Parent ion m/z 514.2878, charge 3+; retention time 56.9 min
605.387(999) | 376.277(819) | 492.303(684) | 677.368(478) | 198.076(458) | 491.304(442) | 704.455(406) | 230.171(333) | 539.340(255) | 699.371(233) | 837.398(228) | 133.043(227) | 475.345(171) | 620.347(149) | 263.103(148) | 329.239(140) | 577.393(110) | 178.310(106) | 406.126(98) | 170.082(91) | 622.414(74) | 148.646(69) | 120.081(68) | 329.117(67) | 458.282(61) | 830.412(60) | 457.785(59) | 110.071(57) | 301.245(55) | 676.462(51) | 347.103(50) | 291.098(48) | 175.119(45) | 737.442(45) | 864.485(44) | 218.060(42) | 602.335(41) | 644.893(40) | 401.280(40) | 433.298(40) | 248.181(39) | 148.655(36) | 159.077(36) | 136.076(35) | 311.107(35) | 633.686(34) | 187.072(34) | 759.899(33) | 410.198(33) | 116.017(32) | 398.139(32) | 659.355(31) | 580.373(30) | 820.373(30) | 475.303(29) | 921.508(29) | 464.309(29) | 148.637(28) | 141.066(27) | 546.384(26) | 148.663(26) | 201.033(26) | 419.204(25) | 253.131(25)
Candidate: (tmt)-VYIVC(cam)GEDK(tmt) (almost certain, 99%)
Modified residues: a TMT 6/10/11-plex tag on the N-terminus, carbamidomethylation on C5 and a TMT 6/10/11-plex tag on K9
Molecular formula: C63[13C]8H115N13[15N]2O20S
Precursor error: +2.8 ppm
Matched intensity: 67%
Bond coverage: 8 of 8
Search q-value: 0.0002
Neutral mass: 1539.842 Da
Order not fixed by the main ion series: none
Peak assignments:
ion	m/z
y1	376.277
y2	491.304
y3	620.347
y4	677.368
y5	837.398
y5(2+)	419.204
b1	329.239
b2	492.303
b3	605.387
b4	704.455
b5	864.485
b6	921.508
y3-H2O	602.335
y4-H2O	659.355
y5-NH3	820.373
y5-H2O(2+)	410.198
a1	301.245
a2	464.309
a3	577.393
a4	676.462
int. GE-CO	159.077
int. GE	187.072
int. C(cam)G	218.060
int. C(cam)GE	347.103
Imm-C(cam)	133.043
Imm-Y	136.076
whole tag	230.171

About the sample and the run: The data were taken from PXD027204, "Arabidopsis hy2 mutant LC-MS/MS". Organism of origin: Arabidopsis thaliana. Conditions of this sample: strain: Col-4; material: seedlings; genotype: wild type; medium: half-strength Murashige and Skoog, 1% sucrose, agar; fraction: 5. Peptides were produced with trypsin as the protease. Fragmentation: HCD; instrument: Orbitrap Fusion Lumos.